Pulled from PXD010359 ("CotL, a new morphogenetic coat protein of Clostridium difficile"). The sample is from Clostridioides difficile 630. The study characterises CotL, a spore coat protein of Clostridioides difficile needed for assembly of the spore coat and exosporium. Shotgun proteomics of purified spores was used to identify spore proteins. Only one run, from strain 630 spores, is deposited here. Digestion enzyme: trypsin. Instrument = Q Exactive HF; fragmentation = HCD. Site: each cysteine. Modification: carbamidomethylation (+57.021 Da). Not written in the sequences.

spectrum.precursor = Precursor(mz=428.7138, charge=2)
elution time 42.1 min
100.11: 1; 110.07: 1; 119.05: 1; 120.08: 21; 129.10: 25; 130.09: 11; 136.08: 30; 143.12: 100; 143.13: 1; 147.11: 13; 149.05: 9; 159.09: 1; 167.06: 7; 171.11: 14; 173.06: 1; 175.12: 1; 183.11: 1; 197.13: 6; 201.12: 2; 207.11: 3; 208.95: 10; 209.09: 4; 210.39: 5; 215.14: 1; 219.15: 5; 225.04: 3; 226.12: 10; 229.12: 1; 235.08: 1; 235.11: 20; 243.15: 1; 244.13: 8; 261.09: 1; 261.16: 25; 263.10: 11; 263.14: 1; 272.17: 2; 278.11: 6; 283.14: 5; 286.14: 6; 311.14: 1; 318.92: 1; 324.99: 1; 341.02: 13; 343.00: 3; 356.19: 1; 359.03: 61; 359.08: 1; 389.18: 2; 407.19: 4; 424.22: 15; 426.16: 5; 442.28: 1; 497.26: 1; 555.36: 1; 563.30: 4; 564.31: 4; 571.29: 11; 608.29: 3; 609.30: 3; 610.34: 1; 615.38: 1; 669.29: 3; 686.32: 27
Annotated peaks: 120.08 [immonium F] | 129.10 [y1-H2O] | 130.09 [y1-NH3] | 136.08 [immonium Y] | 143.12 [a2] | 147.11 [y1] | 171.11 [b2] | 201.12 [LD-CO internal] | 229.12 [LD internal] | 235.11 [DF-CO internal] | 243.15 [y2-H2O] | 244.13 [y2-NH3] | 261.16 [y2] | 263.10 [DF internal] | 278.11 [YN internal] | 286.14 [b3] | 311.14 [FY internal] | 407.19 [y3-NH3] | 424.22 [y3] | 426.16 [DFY internal] | 571.29 [y4] | 669.29 [y5-NH3] | 686.32 [y5]
Match: GLDFYNK
How sure: 0.50
Could also be: GIDFYNK (0.50)